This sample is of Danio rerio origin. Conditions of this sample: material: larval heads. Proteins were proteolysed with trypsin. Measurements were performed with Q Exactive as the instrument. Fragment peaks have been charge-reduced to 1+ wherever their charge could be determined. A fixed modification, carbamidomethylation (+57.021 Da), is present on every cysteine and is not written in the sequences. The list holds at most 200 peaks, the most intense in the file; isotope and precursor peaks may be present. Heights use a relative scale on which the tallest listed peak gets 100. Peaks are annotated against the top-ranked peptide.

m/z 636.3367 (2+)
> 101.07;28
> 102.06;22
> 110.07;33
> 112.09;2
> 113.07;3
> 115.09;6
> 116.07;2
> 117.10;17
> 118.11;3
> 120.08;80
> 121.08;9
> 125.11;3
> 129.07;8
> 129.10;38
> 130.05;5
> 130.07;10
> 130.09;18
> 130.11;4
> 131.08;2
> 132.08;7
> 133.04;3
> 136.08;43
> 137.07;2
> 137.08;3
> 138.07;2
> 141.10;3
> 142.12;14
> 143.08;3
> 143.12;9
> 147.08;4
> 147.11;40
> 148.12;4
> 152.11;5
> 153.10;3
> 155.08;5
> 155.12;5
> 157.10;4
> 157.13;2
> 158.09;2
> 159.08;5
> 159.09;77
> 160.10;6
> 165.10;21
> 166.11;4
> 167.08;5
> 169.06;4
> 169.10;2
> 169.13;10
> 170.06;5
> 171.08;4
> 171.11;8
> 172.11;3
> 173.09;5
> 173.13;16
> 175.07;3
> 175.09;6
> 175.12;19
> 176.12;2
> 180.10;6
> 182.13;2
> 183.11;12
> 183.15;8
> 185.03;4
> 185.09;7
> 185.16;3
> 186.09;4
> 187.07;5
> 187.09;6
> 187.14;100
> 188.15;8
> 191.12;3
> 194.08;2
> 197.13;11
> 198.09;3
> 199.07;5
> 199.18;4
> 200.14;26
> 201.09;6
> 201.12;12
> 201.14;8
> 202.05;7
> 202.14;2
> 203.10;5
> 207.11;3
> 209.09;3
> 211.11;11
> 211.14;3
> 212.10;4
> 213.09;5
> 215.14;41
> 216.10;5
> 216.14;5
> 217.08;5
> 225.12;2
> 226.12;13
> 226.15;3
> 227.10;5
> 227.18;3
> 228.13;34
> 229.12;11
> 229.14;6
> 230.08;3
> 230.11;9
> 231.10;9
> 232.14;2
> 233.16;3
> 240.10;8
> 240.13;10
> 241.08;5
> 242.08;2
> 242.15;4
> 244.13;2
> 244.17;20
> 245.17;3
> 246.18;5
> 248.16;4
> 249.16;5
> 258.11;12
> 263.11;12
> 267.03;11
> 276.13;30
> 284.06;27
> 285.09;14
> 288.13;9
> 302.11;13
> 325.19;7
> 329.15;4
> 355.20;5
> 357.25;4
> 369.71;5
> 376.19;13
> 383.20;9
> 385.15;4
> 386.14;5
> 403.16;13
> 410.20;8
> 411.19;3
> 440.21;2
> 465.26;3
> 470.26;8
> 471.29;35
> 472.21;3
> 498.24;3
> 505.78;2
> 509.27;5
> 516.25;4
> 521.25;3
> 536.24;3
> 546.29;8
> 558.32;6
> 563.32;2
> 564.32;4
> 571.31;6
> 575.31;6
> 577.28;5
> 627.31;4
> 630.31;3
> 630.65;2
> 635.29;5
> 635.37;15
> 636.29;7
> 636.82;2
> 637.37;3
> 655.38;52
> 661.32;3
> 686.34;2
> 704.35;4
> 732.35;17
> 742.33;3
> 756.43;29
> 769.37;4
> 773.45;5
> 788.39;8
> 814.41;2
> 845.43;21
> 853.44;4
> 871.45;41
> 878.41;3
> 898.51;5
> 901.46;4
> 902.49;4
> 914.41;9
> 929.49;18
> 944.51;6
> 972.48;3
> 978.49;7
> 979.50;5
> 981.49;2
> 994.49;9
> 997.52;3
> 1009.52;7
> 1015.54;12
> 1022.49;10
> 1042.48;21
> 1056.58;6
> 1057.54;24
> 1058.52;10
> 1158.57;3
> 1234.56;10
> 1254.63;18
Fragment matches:
| m/z | ion |
|---|---|
| 101.07 | imm Q |
| 129.10 | y(1)-18 |
| 130.09 | y(1)-17 |
| 147.11 | y(1) |
| 148.12 | y(1) M+1 |
| 159.09 | imm W |
| 160.10 | imm W M+1 |
| 187.14 | a(2) |
| 188.15 | a(2) M+1 |
| 197.13 | b(2)-18 |
| 215.14 | b(2) |
| 216.14 | b(2) M+1 |
| 246.18 | y(2) |
| 325.19 | int(PQV) |
| 369.71 | y(7)-18^2+ |
| 385.15 | int(TWD-18) |
| 403.16 | int(TWD) |
| 410.20 | int(PSPQ) |
| 471.29 | y(4) |
| 498.24 | b(4)-18 |
| 516.25 | b(4) |
| 558.32 | y(5) |
| 655.38 | y(6) |
| 756.43 | y(7) |
| 853.44 | y(8)-18 |
| 871.45 | y(8) |
| 1057.54 | y(9) |
| 1158.57 | y(10) |
Top candidate: LTWDTPSPQVK (almost certain)
Modifications: none
Monoisotopic mass: 1270.6558 Da
Share of listed intensity explained: 32%
Bond coverage: 9 of 10
From protein: Collagen alpha-1(XIV) chain isoform X4 (col14a1b, A0AC58HZE6)
Protein positions: 544-554
Neutral mass: 1270.659 Da
Order not fixed by the main ion series: P8-Q9